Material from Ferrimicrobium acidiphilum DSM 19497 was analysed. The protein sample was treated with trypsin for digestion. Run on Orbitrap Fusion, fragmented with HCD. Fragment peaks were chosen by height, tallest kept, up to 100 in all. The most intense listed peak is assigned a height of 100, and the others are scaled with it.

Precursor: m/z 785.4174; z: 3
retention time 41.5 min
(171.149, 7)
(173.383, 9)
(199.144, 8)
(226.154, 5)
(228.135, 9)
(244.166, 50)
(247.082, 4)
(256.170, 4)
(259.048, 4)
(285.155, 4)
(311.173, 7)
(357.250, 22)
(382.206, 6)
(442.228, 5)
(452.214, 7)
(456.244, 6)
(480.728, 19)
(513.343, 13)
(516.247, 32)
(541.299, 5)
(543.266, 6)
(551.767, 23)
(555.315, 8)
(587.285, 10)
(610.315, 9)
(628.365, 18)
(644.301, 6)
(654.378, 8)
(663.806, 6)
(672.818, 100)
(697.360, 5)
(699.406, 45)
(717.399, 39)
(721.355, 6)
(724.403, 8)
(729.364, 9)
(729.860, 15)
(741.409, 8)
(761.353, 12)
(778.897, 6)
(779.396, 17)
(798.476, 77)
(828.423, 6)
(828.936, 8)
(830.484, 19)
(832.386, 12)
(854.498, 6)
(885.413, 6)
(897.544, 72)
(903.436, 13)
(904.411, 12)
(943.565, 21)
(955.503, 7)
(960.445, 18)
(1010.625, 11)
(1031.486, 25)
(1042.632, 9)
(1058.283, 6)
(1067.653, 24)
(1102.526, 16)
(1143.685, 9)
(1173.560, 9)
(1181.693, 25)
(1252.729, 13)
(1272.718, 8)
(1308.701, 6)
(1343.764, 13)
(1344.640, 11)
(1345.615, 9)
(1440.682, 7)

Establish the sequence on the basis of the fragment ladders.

The precursor is at m/z 785.4174, its charge is 3+, and its neutral mass is 2353.230 Da.

y-ion ladder, read starting at the C-terminus, from H2O plus a proton (19.018):
y2 244.166: +225.148 = possibly K + P (order not shown)
y3 357.250: +113.084 = L/I
y? 513.343: +156.093 = possibly R, or G + V (order not shown)
y? 628.365: +115.022 = a gap consistent with D
y? 699.406: +71.041 = A
y? 798.476: +99.070 = V
y? 897.544: +99.068 = V
y? 1010.625: +113.081 = L/I
y? 1067.653: +57.028 = G
y? 1181.693: +114.040 = N
y? 1252.729: +71.036 = A
Intact peptide (MH+) less the final y ion: 1101.51 = a gap, left open

b series, read from the N-terminus, beginning at a proton (1.007):
b2 199.144: +198.137 = a gap consistent with V + V
b3 256.170: +57.026 = G
b? 761.353: +505.183 = a gap, left open
b? 832.386: +71.033 = A
b? 903.436: +71.050 = A
b? 960.445: +57.009 = G
b? 1031.486: +71.041 = A
b? 1102.526: +71.040 = A
b? 1173.560: +71.034 = A
b? 1344.640: +171.080 = possibly G + N (order not shown)

Putting the steps together: (198.137 Da)G(505.183 Da)AAGAAANGLVVA(115.022 Da)(156.093 Da)L(225.148 Da). This is not a full sequence. L = Leu or Ile.

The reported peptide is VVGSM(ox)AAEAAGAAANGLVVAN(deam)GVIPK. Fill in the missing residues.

VV accounts for the 198.137 gap (calc. 198.137).
SM(ox)AAE accounts for the 505.183 gap (calc. 505.184).
N(deam) accounts for the 115.022 gap (calc. 115.027).
GV accounts for the 156.093 gap (calc. 156.090).
PK accounts for the 225.148 gap (calc. 225.148).
Its calculated mass is 2353.231 Da, and the precursor gives 2353.230.

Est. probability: 99%
Interpreted peaks: 798.476 y8, 897.544 y9, 244.166 y2, 699.406 y7, 1031.486 b12, 1181.693 y12, 1067.653 y11, 357.250 y3, 960.445 b11, 628.365 y6, 1102.526 b13, 1252.729 y13, 903.436 b10, 513.343 y5, 761.353 b8, 832.386 b9, 1344.640 b16, 1010.625 y10, 1173.560 b14, 199.144 b2, 1440.682 b17-NH3, 171.149 a2, 885.413 b10-H2O, 543.266 b6-H2O, 226.154 y2-H2O, 256.170 b3, 285.155 int. NGL